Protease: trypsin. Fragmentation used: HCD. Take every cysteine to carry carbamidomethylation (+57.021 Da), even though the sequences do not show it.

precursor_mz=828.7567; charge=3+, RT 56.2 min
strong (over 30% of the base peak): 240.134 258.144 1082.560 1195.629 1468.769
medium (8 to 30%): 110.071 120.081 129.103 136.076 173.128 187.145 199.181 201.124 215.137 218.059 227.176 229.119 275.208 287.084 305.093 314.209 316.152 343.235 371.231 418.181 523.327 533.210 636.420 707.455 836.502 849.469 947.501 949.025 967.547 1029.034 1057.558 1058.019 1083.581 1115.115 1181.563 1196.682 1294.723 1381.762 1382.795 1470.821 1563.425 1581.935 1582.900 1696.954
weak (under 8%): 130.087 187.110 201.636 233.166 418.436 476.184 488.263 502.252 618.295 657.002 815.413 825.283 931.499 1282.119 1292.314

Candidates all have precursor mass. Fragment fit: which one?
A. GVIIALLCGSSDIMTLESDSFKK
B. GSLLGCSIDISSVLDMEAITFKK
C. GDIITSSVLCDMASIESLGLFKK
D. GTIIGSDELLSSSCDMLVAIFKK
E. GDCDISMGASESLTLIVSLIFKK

Result: B, GSLLGCSIDISSVLDMEAITFKK.

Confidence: 99%
Peak assignments: b(3)-H2O at 240.134, b(3) at 258.144, y(13) at 1468.769, y(10) at 1195.629, y(9) at 1082.560, y(12) at 1381.762, y(4) at 523.327, Imm-F at 120.081, y(11) at 1294.723, int. LL-CO at 199.181, y(19)(2+) at 1057.558, int. SL at 201.124, y(6) at 707.455, int. SLL at 314.209, y(8) at 967.547, int. ID at 229.119, int. SID at 316.152, y(17)(2+) at 949.025, b(4) at 371.231, y(5) at 636.420, int. GCS at 305.093, y(1)-H2O at 129.103, y(7) at 836.502, y(2) at 275.208, int. SL-CO at 173.128, int. LL at 227.176, int. GCS-H2O at 287.084, int. GC at 218.059, int. LGCS at 418.181, y(18)(2+) at 1029.034, a(4) at 343.235, y(1)-NH3 at 130.087, int. CSID at 476.184, int. SV at 187.110